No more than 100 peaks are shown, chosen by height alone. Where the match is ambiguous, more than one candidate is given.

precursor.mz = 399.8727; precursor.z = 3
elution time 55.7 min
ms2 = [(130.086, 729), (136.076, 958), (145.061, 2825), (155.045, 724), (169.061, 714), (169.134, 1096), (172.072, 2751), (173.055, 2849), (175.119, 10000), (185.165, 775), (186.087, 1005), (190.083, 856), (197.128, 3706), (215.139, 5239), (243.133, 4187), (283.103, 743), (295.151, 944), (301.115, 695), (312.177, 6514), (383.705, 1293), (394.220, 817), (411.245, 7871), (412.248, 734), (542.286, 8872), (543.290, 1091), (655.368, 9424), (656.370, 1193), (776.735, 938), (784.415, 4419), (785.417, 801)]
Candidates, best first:
1) DGQLELMVHR (low, 50%)
2) DGQIELMVHR (low, 50%)
Leucine and isoleucine cannot be told apart here.
Fragment matches (first sequence):
ion	m/z
a2	145.061
b2-H2O	155.045
b2	173.055
y1	175.119
int(GQ)	186.087
int(LE-CO)	215.139
int(LE)	243.133
b3-H2O	283.103
y2-NH3	295.151
b3	301.115
y2	312.177
y6-H2O++	383.705
y3-NH3	394.220
y3	411.245
y3 isotope	412.248
y4	542.286
y4 isotope	543.290
y5	655.368
y5 isotope	656.370
y6	784.415
y6 isotope	785.417

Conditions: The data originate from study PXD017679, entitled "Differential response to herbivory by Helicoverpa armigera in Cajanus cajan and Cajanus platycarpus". Material from Cajanus cajan was analysed. Sample conditions: material: leaf. Protease used: trypsin. Instrument for these spectra: Q Exactive HF.